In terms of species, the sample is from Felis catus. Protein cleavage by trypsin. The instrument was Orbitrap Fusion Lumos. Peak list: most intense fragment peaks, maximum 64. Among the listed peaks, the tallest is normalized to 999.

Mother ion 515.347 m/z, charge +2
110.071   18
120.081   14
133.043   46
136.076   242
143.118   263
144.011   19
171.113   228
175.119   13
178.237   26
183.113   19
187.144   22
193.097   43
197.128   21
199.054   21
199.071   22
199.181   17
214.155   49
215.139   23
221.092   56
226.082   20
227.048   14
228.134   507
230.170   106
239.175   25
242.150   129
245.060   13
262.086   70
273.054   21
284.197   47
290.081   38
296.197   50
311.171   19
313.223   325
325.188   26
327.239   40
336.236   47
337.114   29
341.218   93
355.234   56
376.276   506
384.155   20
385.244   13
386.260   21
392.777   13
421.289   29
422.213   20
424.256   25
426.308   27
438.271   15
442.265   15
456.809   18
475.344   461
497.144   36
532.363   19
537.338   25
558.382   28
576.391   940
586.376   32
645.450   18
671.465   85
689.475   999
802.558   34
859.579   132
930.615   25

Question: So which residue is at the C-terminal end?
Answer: K = lysine.

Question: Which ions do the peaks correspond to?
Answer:
m/z 376.276: y1
m/z 475.344: y2
m/z 576.391: y3
m/z 689.475: y4
m/z 802.558: y5
m/z 859.579: y6
m/z 930.615: y7
m/z 171.113: b2
m/z 228.134: b3
m/z 341.218: b4
m/z 558.382: y3-H2O
m/z 671.465: y4-H2O
m/z 336.236: y4-H2O++
m/z 392.777: y5-H2O++
m/z 421.289: y6-H2O++
m/z 456.809: y7-H2O++
m/z 537.338: b6-H2O
m/z 143.118: a2
m/z 313.223: a4
m/z 187.144: LT-CO internal
m/z 197.128: LT-H2O internal
m/z 215.139: LT internal
m/z 242.150: AGI internal
m/z 284.197: GIL internal
m/z 355.234: AGIL internal
m/z 385.244: GILT internal
m/z 230.170: intact tag

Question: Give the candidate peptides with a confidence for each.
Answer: VAGILTVK(tmt)
Conf.: 99%
Not ruled out: -

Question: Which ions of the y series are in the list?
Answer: y1, y2, y3, y4, y5, y6 and y7.